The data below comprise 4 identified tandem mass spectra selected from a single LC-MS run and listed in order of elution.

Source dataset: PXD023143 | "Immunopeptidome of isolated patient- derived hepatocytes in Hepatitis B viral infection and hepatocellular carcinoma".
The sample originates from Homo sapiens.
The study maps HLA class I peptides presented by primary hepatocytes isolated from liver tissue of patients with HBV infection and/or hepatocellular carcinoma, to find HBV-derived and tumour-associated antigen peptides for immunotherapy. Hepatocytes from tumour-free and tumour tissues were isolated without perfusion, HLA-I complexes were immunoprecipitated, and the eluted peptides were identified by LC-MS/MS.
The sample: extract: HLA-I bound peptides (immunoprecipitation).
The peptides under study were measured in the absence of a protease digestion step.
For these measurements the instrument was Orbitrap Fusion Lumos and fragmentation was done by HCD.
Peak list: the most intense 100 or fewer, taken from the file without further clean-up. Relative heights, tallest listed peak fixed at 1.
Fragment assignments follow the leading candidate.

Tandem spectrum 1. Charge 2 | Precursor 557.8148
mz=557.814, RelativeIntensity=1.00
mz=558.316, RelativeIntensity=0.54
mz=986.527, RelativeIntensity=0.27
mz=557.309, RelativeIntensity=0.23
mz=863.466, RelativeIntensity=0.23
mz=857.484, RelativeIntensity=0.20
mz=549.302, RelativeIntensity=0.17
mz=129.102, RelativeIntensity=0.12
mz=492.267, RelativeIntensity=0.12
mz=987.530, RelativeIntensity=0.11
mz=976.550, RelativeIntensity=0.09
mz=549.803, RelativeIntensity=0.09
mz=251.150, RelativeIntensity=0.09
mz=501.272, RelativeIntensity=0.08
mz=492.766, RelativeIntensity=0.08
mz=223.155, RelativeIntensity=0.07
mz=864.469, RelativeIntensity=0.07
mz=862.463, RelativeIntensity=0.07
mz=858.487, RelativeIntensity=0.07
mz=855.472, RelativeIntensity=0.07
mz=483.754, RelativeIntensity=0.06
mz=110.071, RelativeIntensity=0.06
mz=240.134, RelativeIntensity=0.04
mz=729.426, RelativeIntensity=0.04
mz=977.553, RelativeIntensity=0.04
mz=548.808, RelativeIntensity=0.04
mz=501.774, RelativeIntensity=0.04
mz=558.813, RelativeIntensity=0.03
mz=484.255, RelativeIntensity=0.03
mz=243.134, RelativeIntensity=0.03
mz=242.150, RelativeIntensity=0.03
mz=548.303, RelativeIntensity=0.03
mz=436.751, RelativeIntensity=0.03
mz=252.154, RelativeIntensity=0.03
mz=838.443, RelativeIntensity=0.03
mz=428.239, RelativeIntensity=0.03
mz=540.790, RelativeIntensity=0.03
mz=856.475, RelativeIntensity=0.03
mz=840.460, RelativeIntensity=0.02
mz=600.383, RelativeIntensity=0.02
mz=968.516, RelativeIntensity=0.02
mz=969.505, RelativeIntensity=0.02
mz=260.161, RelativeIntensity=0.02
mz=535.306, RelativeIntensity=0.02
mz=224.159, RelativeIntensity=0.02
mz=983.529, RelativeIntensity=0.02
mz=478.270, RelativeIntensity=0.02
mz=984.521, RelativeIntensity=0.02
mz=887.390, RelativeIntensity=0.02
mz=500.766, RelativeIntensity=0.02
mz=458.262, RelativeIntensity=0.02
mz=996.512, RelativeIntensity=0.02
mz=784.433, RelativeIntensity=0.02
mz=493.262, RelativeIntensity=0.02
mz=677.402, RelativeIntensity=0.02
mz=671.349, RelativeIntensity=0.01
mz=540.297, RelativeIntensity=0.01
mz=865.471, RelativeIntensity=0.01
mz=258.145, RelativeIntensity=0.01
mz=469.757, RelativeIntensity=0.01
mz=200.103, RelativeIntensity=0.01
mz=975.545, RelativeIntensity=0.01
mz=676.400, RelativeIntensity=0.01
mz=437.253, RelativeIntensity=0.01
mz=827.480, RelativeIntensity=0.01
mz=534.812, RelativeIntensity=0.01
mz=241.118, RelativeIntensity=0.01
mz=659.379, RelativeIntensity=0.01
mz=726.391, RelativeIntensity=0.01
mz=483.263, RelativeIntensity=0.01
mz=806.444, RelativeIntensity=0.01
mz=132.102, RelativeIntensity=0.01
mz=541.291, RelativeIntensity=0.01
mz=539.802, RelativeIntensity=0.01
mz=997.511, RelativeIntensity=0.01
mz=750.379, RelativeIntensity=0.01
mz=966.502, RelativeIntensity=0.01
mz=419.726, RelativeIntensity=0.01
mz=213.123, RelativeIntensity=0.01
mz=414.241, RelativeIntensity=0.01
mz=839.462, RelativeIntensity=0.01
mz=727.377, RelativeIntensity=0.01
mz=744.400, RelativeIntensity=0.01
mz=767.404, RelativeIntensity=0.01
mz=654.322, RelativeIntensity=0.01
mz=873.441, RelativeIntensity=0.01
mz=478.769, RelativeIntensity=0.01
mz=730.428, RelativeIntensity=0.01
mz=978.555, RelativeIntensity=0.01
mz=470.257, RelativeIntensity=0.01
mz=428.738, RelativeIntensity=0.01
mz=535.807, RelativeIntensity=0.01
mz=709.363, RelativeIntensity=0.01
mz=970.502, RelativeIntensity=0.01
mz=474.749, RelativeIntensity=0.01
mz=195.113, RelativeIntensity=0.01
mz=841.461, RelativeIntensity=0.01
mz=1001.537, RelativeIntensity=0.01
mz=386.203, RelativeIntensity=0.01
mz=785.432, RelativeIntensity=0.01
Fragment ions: 132.102 y1; 200.103 internal AQ; 240.134 b2-H2O; 241.118 b2-NH3; 242.150 y2-H2O; 243.134 y2-NH3; 258.145 b2; 260.161 y2; 386.203 b3; 419.726 b7-NH3 2+; 428.239 b7 2+; 428.738 b7 2+ M+1; 483.263 b8-H2O 2+; 483.754 b8-NH3 2+; 484.255 b8-NH3 2+ M+1; 492.267 b8 2+; 492.766 b8 2+ M+1; 548.808 precursor-H2O 2+; 549.302 precursor-NH3 2+; 549.803 precursor-NH3 2+ M+1; 557.814 precursor 2+; 558.316 precursor 2+ M+1; 558.813 precursor 2+ M+2; 600.383 y5; 654.322 b5-NH3; 671.349 b5; 729.426 y6; 730.428 y6 M+1; 767.404 b6-NH3; 784.433 b6; 785.432 b6 M+1; 827.480 a7; 838.443 b7-NH3; 840.460 y7-NH3; 841.461 y7-NH3 M+1; 855.472 b7; 856.475 b7 M+1; 857.484 y7; 858.487 y7 M+1; 966.502 b8-NH3; 968.516 y8-H2O; 969.505 y8-NH3; 970.502 y8-NH3 M+1; 983.529 b8; 986.527 y8; 987.530 y8 M+1
Rank 1: KEQERLAQL
Probability correct: 0.99
Chemical formula: C47H83N15O16
Error: +0.7 ppm
Backbone bonds with an ion: 8 of 8
Taxon: Homo sapiens
Order taken from the database: none

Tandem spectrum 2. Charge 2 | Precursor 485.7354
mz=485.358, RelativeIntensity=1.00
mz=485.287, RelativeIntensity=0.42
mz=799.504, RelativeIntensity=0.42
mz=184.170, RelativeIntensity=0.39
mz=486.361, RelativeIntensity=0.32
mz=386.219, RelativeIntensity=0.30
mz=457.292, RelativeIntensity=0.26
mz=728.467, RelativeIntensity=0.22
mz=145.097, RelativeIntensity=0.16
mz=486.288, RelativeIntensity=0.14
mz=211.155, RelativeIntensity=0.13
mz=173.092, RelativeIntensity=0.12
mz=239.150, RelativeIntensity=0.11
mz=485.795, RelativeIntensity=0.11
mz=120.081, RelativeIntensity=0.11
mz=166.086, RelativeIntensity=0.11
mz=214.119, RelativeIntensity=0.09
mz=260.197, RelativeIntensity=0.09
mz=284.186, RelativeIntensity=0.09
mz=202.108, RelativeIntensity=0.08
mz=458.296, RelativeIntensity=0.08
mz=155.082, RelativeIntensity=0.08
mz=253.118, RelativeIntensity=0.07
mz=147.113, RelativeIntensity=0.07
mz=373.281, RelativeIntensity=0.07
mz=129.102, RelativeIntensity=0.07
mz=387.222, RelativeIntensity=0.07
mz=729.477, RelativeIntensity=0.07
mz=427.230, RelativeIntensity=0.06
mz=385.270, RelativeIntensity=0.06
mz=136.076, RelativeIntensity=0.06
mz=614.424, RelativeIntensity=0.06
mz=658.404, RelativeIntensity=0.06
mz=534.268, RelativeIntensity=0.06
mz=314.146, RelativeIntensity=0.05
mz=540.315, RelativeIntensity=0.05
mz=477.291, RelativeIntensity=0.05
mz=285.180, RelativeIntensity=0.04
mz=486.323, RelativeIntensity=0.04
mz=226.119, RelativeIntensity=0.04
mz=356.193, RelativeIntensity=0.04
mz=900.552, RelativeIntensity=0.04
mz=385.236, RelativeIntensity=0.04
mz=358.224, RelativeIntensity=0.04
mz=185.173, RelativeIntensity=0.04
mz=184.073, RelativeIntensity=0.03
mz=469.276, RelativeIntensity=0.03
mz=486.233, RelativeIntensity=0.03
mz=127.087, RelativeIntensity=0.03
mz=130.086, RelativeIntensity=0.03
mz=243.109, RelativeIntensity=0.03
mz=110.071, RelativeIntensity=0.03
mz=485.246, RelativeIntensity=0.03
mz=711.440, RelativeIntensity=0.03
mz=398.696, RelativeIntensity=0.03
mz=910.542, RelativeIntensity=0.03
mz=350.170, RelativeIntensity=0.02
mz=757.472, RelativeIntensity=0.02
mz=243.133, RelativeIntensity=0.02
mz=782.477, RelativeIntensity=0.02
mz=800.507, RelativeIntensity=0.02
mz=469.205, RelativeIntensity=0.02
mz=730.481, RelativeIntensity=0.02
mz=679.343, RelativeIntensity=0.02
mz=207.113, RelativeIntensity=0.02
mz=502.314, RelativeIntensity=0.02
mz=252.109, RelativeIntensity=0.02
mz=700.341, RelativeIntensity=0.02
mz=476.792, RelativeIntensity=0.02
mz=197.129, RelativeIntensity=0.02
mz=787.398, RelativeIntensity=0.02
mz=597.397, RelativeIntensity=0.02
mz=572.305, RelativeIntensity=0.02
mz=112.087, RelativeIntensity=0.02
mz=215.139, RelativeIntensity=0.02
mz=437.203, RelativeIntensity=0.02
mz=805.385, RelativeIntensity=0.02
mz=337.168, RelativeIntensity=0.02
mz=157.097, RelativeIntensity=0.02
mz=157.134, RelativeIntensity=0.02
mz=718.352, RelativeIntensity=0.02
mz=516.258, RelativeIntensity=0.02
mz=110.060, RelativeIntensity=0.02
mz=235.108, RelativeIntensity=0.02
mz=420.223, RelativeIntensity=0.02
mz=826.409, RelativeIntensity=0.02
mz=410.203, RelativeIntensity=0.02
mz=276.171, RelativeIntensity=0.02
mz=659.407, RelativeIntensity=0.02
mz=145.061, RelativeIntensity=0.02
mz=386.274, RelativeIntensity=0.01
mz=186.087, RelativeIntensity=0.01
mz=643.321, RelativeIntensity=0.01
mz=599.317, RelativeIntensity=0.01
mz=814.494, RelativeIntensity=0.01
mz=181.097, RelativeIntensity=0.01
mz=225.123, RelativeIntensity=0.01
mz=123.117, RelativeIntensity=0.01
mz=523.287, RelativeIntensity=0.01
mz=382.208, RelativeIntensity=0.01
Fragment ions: 120.081 F immonium; 145.061 b2; 166.086 y1; 235.108 y2-H2O; 253.118 y2; 420.223 b4; 437.203 y4; 516.258 b5-H2O; 534.268 b5; 679.343 y6; 700.341 b7-H2O; 718.352 b7; 805.385 b8; 826.409 y7
Rank 1: GSFKNPSSF
Probability correct: 0.90
Chemical formula: C44H63N11O14
Error: +0.7 ppm
Backbone bonds with an ion: 6 of 8
Taxon: Homo sapiens
Order taken from the database: G1-S2, P6-S7

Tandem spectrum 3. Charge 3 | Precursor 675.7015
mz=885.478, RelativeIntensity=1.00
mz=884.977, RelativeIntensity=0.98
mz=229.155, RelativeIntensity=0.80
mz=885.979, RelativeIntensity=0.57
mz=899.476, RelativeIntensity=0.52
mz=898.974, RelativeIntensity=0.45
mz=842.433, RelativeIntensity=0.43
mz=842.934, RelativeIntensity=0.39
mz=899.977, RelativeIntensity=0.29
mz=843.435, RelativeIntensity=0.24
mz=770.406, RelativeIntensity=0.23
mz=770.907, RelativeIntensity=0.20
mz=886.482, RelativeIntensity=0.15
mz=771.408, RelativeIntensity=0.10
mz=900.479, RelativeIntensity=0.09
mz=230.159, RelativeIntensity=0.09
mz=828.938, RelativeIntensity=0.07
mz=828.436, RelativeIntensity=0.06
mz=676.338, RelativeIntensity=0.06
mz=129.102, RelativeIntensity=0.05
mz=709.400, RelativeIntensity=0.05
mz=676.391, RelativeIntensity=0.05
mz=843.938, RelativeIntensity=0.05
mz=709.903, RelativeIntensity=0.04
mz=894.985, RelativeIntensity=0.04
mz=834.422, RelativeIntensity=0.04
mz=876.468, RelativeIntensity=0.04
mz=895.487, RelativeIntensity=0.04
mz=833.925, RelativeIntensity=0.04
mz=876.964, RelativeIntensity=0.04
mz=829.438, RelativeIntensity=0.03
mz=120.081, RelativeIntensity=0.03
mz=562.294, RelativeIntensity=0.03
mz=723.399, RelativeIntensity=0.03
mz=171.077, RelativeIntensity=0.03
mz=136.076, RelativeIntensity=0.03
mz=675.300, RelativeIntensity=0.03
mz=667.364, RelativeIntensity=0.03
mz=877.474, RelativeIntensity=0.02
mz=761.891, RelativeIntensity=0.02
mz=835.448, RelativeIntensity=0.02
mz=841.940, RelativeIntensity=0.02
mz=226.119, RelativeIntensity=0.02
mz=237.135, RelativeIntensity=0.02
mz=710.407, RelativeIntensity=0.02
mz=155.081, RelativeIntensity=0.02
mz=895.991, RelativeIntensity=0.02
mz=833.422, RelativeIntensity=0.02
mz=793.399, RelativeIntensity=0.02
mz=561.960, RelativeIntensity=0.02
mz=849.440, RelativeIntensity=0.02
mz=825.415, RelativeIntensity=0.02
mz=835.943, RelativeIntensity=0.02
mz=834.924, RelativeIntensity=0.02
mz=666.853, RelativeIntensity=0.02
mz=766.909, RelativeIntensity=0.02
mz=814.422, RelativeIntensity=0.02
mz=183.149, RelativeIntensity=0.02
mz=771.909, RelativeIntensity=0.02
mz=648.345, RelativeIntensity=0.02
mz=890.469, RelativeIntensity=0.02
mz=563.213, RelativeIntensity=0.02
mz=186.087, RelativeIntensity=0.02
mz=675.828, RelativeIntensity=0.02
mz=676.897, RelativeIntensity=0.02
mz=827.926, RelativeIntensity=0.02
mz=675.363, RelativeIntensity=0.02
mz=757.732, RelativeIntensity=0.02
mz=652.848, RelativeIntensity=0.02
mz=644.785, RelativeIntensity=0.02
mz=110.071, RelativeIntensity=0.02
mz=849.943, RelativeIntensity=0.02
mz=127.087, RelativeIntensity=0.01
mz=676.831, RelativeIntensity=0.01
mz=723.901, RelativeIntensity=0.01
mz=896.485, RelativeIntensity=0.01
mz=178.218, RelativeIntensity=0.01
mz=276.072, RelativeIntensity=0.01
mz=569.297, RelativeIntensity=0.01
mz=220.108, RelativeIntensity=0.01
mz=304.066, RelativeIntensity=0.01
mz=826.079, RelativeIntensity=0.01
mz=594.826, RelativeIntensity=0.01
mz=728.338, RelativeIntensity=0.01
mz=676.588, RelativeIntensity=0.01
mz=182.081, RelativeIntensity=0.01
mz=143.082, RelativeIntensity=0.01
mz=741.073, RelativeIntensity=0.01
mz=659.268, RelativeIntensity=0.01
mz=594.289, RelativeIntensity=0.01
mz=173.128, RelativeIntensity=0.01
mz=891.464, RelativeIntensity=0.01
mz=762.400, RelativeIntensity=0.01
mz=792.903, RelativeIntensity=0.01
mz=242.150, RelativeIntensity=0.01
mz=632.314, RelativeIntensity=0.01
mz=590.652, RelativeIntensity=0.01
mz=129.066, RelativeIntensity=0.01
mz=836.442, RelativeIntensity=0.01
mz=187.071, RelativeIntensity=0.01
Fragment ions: 110.071 H immonium; 136.076 Y immonium; 229.155 y2; 230.159 y2 M+1; 237.135 b2; 728.338 b6; 761.891 b13-NH3 2+; 762.400 b13-NH3 2+ M+1; 770.406 b13 2+; 770.907 b13 2+ M+1; 771.408 b13 2+ M+2; 771.909 b13 2+ M+3; 833.422 b15-H2O 2+; 833.925 b15-NH3 2+; 834.422 b15-NH3 2+ M+1; 834.924 b15-NH3 2+ M+2; 842.433 b15 2+; 842.934 b15 2+ M+1; 843.435 b15 2+ M+2; 843.938 b15 2+ M+3; 890.469 b16-NH3 2+; 894.985 y16 2+; 895.487 y16 2+ M+1; 895.991 y16 2+ M+2; 896.485 y16 2+ M+3; 898.974 b16 2+; 899.476 b16 2+ M+1; 899.977 b16 2+ M+2; 900.479 b16 2+ M+3
Rank 1: VHDNYVIRRTAVDSGIPL
Probability correct: 0.90
Chemical formula: C89H145N27O27
Error: +1.2 ppm
Backbone bonds with an ion: 5 of 17
Taxon: Homo sapiens
Order taken from the database: V1-H2, D3-V6, I7-D13, S14-G15, P17-L18

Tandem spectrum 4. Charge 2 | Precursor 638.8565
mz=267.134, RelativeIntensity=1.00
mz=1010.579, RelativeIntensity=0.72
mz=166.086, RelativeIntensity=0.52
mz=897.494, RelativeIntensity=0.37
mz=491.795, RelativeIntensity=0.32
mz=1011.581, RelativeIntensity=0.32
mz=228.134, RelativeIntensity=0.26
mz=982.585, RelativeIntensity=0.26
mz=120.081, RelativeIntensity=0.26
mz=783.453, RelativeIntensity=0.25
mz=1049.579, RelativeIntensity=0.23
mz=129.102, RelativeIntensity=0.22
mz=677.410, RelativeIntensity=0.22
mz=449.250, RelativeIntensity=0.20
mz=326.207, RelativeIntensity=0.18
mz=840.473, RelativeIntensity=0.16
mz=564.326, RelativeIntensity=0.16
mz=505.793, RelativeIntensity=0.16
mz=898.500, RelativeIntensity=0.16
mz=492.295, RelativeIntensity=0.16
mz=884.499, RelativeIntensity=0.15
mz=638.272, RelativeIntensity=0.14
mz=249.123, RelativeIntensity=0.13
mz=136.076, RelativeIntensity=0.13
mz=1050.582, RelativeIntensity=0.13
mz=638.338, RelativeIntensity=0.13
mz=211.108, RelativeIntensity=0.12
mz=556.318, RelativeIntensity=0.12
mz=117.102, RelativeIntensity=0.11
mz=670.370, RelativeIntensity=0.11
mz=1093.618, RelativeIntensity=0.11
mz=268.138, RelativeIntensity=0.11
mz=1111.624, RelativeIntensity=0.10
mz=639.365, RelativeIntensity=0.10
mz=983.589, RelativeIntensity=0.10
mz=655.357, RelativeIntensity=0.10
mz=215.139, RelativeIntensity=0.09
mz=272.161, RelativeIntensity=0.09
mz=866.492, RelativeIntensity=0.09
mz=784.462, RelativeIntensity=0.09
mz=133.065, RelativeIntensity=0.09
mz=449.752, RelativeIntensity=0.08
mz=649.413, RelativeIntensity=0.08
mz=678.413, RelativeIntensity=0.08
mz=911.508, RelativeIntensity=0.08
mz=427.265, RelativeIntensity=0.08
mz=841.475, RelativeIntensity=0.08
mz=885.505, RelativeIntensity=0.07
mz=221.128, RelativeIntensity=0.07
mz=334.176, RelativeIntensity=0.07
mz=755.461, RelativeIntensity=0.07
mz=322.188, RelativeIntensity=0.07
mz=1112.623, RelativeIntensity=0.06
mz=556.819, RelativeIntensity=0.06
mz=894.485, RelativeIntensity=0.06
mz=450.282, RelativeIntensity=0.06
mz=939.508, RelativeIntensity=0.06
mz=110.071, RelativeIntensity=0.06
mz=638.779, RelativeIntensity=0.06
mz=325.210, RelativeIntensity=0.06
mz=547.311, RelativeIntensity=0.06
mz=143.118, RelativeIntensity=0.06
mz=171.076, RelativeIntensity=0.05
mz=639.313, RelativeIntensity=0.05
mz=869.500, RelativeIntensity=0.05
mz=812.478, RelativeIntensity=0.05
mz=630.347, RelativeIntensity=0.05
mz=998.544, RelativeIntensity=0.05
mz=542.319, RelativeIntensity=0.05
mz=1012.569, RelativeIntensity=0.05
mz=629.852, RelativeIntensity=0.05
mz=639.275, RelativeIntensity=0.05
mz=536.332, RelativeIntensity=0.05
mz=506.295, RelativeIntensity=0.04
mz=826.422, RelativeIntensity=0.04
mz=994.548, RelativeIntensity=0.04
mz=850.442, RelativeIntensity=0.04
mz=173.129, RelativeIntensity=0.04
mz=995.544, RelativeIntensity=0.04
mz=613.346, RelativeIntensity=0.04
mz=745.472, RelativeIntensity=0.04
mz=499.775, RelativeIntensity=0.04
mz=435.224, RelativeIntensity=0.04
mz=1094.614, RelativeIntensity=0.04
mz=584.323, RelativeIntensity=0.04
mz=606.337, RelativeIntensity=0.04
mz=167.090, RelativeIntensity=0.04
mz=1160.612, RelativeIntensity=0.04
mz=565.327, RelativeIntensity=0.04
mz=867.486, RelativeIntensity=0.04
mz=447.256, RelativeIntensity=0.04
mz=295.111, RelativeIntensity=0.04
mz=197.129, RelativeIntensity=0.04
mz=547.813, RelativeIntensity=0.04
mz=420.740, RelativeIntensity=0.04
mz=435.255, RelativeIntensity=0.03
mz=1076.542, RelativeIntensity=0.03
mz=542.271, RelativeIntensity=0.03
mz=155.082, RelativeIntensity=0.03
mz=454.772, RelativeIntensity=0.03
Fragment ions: 110.071 H immonium; 120.081 F immonium; 136.076 Y immonium; 166.086 y1; 167.090 y1 M+1; 197.129 internal IT-H2O; 211.108 b2-NH3; 215.139 internal IT; 228.134 b2; 249.123 y2-H2O; 267.134 y2; 268.138 y2 M+1; 272.161 internal GIT; 322.188 internal AHI; 334.176 internal IYG; 420.740 b7 2+; 427.265 b4; 435.224 internal YGIT; 449.250 b8 2+; 449.752 b8 2+ M+1; 450.282 internal KAHI; 505.793 b9 2+; 506.295 b9 2+ M+1; 536.332 a5; 547.311 b10-H2O 2+; 547.813 b10-H2O 2+ M+1; 556.318 b10 2+; 556.819 b10 2+ M+1; 564.326 b5; 565.327 b5 M+1; 629.852 precursor-H2O 2+; 630.347 precursor-NH3 2+; 649.413 a6; 677.410 b6; 678.413 b6 M+1; 812.478 a7; 840.473 b7; 841.475 b7 M+1; 850.442 y7; 869.500 a8; 897.494 b8; 898.500 b8 M+1; 982.585 a9; 983.589 a9 M+1; 1010.579 b9; 1011.581 b9 M+1; 1049.579 y9; 1050.582 y9 M+1; 1093.618 b10-H2O; 1094.614 b10-H2O M+1; 1111.624 b10; 1112.623 b10 M+1; 1160.612 y10-NH3
Rank 1: VQKAHIYGITF
Probability correct: 0.99
Chemical formula: C61H93N15O15
Error: +0.7 ppm
Backbone bonds with an ion: 8 of 10
Taxon: Homo sapiens
Order taken from the database: V1-Q2, K3-A4